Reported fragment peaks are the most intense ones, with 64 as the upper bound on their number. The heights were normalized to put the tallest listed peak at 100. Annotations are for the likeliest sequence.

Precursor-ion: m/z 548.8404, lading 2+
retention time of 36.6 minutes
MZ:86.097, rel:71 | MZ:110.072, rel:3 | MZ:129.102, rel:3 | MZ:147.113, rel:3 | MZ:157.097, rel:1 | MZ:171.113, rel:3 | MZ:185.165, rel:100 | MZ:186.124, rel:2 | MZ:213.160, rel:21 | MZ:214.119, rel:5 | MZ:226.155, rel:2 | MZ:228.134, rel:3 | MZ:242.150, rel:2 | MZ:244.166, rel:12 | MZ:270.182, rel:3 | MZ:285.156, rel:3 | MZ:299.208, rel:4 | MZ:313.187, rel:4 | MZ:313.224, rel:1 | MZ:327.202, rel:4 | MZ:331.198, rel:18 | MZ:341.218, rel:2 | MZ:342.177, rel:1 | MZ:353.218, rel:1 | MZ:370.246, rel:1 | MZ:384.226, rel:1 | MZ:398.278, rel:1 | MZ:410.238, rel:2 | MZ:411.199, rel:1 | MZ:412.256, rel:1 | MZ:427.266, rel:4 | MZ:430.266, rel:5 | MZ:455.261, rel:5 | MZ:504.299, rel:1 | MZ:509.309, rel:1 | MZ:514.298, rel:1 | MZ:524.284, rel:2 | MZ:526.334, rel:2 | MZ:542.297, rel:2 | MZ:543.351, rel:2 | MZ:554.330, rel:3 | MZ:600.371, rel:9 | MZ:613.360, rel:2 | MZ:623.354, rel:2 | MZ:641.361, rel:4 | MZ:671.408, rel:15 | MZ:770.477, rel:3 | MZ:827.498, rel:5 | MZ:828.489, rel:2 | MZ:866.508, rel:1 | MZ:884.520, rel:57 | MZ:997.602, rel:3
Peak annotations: 147.113 [y1] | 244.166 [y2] | 331.198 [y3] | 430.266 [y4] | 543.351 [y5] | 600.371 [y6] | 671.408 [y7] | 770.477 [y8] | 827.498 [y9] | 884.520 [y10] | 997.602 [y11] | 213.160 [b2] | 270.182 [b3] | 327.202 [b4] | 554.330 [b7] | 129.102 [y1-H2O] | 226.155 [y2-H2O] | 313.187 [y3-H2O] | 412.256 [y4-H2O] | 866.508 [y10-H2O] | 185.165 [a2] | 299.208 [a4] | 526.334 [a7] | 157.097 [internal GV] | 171.113 [internal IG] | 214.119 [internal GGV] | 228.134 [internal IGG] | 242.150 [internal AGL] | 285.156 [internal GGVA] | 341.218 [internal VAGL] | 86.097 [imm. L/I]
Peptide call: VIGGVAGLVSPK
Reliability: 0.99
PTMs: none | Theoretical neutral mass: 1095.6652 Da | Matched intensity: 90% | Cleavages seen: 11 of 11 | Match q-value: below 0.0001 | Protein match: Uncharacterized protein (MXAN_1916, Q1DB13) | Species: Myxococcus xanthus | Neutral mass: 1095.666 Da

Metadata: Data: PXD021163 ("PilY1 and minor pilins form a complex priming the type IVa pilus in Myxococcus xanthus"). Material from Myxococcus xanthus DK 1622 was analysed. Sample conditions: strain: DK1622 derivative. The digestion used trypsin. Measurements were performed with Q Exactive as the instrument.